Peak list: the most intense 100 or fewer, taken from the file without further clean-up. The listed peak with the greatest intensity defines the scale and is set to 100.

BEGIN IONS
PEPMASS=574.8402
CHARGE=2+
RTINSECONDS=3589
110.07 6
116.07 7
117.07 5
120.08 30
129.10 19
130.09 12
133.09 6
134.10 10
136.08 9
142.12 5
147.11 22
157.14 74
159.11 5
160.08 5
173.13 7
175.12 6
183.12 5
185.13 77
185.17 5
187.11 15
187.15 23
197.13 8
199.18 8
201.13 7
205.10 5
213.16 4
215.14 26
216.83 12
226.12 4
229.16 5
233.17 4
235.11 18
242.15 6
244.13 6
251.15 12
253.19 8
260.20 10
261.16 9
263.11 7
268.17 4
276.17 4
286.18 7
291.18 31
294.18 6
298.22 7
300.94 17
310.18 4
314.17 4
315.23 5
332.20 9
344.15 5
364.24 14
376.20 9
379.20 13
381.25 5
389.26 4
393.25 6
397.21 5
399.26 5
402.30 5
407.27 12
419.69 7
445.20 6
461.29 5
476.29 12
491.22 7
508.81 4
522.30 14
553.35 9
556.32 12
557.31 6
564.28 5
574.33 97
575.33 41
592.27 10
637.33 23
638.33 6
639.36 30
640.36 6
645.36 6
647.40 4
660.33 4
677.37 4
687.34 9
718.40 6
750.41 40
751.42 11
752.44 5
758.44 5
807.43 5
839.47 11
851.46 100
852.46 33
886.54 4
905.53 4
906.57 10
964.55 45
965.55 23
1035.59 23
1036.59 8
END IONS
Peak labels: 147.11 = y1 +K, 260.20 = y2 +I, 407.27 = y3 +F, 522.30 = y4 +D, 637.33 = y5 +D, 750.41 = y6 +I, 851.46 = y7 +T, 964.55 = y8 +I, 1035.59 = y9 +A, 185.13 = b2 +LA, 298.22 = b3 +I, 399.26 = b4 +T, 129.10 = y1-H2O, 130.09 = y1-NH3, 381.25 = b4-H2O, 157.14 = a2, 187.15 = IT-CO internal, 197.13 = IT-H2O internal, 215.14 = IT internal, 235.11 = DF-CO internal, 263.11 = DF internal, 268.17 = AIT-H2O internal, 286.18 = AIT internal, 344.15 = IDD internal, 445.20 = TIDD internal, 491.22 = IDDF internal, 120.08 = Imm-F, 638.33 = y5 13C, 751.42 = y6 13C, 852.46 = y7 13C, 965.55 = y8 13C, 1036.59 = y9 13C
Sequence: LAITIDDFIK, 0.99
PTMs: none
Formula: C54H89N11O16
Theoretical neutral mass: 1147.6489 Da
Explained intensity: 52%
Bond coverage: 9 of 9

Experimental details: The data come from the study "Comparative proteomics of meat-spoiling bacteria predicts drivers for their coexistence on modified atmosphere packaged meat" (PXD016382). Conditions of this sample: material: bacterial cells; medium: meat simulation medium; time: exponential growth phase. Protease used: trypsin. Acquisition details: instrument Q Exactive HF-X, fragmentation HCD.